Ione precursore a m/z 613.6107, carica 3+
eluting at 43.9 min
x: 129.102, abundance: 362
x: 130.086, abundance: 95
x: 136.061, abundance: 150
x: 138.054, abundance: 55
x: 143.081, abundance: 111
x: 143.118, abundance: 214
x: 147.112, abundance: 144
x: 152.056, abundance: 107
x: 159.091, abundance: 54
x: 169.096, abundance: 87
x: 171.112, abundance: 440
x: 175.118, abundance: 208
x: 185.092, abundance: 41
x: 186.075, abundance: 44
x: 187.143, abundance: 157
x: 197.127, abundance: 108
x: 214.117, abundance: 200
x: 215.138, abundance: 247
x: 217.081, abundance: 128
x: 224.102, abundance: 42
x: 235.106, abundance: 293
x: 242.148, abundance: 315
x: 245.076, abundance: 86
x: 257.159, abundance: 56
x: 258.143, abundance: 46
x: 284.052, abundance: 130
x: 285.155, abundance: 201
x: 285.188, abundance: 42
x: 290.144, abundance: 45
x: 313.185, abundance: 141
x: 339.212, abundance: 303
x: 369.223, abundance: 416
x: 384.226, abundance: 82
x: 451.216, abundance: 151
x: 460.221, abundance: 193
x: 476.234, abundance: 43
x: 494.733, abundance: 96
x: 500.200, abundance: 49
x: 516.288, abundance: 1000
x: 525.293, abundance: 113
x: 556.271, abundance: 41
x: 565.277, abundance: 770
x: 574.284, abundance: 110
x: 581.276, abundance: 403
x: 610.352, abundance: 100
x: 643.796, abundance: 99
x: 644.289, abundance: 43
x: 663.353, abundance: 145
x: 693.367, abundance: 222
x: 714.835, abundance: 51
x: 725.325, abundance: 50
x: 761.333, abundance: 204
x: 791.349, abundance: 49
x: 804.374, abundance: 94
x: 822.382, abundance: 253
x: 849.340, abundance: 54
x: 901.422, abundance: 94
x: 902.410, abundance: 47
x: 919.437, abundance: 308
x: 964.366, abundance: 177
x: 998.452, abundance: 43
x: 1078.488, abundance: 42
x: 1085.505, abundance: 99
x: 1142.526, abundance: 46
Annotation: y1+ +R = 175.118, y2+ +D = 290.144, y5+ +PGH = 581.276, y7+ +GS = 725.325, y8+ +P = 822.382, y9+ +P = 919.437, y9++ = 460.221, b2+ +VA = 171.112, b3+ +A = 242.148, b4+ +A = 313.185, b5+ +A = 384.226, y8-H2O+ = 804.374, y9-H2O+ = 901.422, y9-NH3+ = 902.410, y9-H2O++ = 451.216, y10-H3PO4++ = 494.733, y11-H3PO4+ = 1085.505, y12-H3PO4+ = 1142.526, y14-H3PO4++ = 643.796, y16-H3PO4++ = 714.835, a2+ = 143.118, internal AAA = 214.117, internal AAAA = 285.155
Putative IDs:
* VAAAAAGSGPS[+79.9663]PPGSPGHDR, 0.98
PTMs: phosphorylation on S11
Formula: C73H116N25O29P
Error: -0.3 ppm
Protein match: Phosphatidylinositol 4-kinase type 2 (PI4K2A, A0A1D5QJT5)
Protein positions: 38-57
Protein's organism: Macaca mulatta
Residues the ladder does not order: V1-A2, A6-S11, G14-S15, P16-H18

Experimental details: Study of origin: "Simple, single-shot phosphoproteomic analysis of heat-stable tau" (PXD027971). Species listed for the study: Macaca mulatta and Rattus norvegicus. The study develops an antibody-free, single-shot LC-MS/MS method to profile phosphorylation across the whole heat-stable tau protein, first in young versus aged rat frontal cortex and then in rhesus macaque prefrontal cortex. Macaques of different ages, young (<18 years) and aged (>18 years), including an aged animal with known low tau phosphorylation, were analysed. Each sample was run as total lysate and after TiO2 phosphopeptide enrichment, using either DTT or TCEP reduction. Sample details: material: dorsolateral prefrontal cortex; time: 19.5 years of age; age group: aged, low tau phosphorylation; extract: heat-stable fraction, TiO2 phosphopeptide enrichment. The protease used was trypsin. The mass spectrometer used for acquisition was Q Exactive.